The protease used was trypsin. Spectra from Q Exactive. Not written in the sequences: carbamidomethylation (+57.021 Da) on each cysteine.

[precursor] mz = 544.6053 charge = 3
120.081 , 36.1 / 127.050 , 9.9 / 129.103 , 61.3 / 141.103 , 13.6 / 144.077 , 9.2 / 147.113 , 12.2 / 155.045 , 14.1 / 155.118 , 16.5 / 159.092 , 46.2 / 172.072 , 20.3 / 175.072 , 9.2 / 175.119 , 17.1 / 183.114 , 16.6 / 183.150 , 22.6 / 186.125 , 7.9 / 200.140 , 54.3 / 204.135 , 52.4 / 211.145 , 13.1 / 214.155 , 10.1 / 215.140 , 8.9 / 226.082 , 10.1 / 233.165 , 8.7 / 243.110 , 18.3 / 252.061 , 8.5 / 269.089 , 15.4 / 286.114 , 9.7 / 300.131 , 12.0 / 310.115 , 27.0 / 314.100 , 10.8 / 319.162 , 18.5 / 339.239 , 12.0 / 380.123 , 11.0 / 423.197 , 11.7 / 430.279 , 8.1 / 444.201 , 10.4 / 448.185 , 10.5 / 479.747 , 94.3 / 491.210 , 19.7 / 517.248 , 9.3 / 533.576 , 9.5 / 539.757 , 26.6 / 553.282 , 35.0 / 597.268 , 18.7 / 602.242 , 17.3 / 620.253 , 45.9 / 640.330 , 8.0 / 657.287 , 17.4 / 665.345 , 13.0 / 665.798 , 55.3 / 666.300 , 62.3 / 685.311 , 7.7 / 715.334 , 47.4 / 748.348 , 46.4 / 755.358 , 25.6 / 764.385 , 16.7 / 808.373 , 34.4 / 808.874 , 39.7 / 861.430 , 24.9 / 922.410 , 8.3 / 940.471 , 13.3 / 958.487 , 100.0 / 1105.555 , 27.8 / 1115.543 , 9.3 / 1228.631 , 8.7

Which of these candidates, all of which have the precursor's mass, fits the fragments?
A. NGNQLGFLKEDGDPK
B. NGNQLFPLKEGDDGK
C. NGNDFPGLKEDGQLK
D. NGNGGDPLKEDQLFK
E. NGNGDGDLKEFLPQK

Choice B, NGNQLFPLKEGDDGK. Ion matches (b and y): 5 for A, 13 for B, 3 for C, 4 for D and 3 for E.

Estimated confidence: very high, 99%
Fragment matches:
mz,ion
120.081,immonium F
129.103,y1-H2O
144.077,a2
147.113,y1
155.045,b2-NH3
172.072,b2
183.150,internal PL-CO
186.125,y2-H2O
204.135,y2
211.145,internal PL
243.110,internal NQ
269.089,b3-NH3
286.114,b3
300.131,internal GNQ
319.162,y3
339.239,internal PLK
479.747,y9++
491.210,y5
553.282,y10++
602.242,y6-H2O
620.253,y6
640.330,internal PLKEGD
665.345,y12-NH3++
748.348,y7
861.430,y8
940.471,y9-H2O
958.487,y9
1105.555,y10